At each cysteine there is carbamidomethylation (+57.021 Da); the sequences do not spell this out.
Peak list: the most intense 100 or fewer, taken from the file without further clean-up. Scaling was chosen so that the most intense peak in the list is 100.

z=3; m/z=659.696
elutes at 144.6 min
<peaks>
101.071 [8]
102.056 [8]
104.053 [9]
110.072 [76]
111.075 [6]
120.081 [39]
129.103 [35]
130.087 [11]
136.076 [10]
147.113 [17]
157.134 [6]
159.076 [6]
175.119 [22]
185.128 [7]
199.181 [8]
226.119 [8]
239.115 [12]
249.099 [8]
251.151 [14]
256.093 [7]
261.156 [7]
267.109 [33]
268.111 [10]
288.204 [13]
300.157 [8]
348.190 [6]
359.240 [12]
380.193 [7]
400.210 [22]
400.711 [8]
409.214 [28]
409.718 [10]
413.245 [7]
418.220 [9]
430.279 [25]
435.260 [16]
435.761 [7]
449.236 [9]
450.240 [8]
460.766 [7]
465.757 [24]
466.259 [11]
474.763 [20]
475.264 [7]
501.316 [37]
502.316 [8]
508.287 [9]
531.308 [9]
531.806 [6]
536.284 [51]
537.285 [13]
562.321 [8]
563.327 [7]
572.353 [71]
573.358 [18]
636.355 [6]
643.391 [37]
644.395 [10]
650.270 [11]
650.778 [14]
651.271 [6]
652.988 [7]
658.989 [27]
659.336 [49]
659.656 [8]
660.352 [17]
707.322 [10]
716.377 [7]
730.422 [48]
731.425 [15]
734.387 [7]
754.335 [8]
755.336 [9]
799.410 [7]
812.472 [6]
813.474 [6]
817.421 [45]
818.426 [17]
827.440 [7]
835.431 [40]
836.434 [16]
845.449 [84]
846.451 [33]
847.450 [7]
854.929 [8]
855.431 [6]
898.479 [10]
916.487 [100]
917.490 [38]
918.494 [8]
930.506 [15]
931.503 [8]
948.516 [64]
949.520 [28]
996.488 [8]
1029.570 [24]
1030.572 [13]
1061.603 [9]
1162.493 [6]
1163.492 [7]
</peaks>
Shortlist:
* LHEGVPTTLIADSAAAAAIR 99%
PTMs: none; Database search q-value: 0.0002; Source protein: Methylthioribose-1-phosphate isomerase (MRI1, A0A8V0XJU7); Residues: 231-250; Taxon: Gallus gallus; Measured neutral mass: 1976.066 Da; Peptide ends: one end was not made by the enzyme; Residues whose order the peaks leave open: L1-H2, G4-V5, P6-T7
Annotation: y1 = 175.12, y2 = 288.20, y3 = 359.24, y4 = 430.28, y5 = 501.32, y6 = 572.35, y7 = 643.39, y8 = 730.42, y9 = 845.45, y10 = 916.49, y11 = 1029.57, b2 = 251.15, b3 = 380.19, b5 = 536.28, b7 = 734.39, b8 = 835.43, b8^2 = 418.22, b9 = 948.52, b9^2 = 474.76, b10 = 1061.60, b10^2 = 531.31, y9-H2O = 827.44, y10-H2O = 898.48, b7-H2O = 716.38, b8-H2O = 817.42, b8-H2O^2 = 409.21, b9-H2O = 930.51, b9-H2O^2 = 465.76, a5 = 508.29, internal IA-CO = 157.13, internal SA = 159.08, internal IA = 185.13, internal HE-CO = 239.12, internal HE-H2O = 249.10, internal HE = 267.11, internal PTT = 300.16, E immonium = 102.06, H immonium = 110.07, H immonium M+1 = 111.08, internal HE M+1 = 268.11, b8-H2O^2 M+1 = 409.72, b9-H2O^2 M+1 = 466.26, b9^2 M+1 = 475.26, y5 M+1 = 502.32, b10^2 M+1 = 531.81, b5 M+1 = 537.29, y6 M+1 = 573.36, y7 M+1 = 644.40, y8 M+1 = 731.43, b8-H2O M+1 = 818.43, b8 M+1 = 836.43, y9 M+1 = 846.45, y9 M+2 = 847.45, y10 M+1 = 917.49, y10 M+2 = 918.49, b9-H2O M+1 = 931.50, b9 M+1 = 949.52, y11 M+1 = 1030.57

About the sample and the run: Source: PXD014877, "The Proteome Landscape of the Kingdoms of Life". Conditions of this sample: organism: Gallus gallus; fraction: high-pH fraction 7. The proteins underwent trypsin digestion. Fragment spectra were generated by HCD and measured on Q Exactive.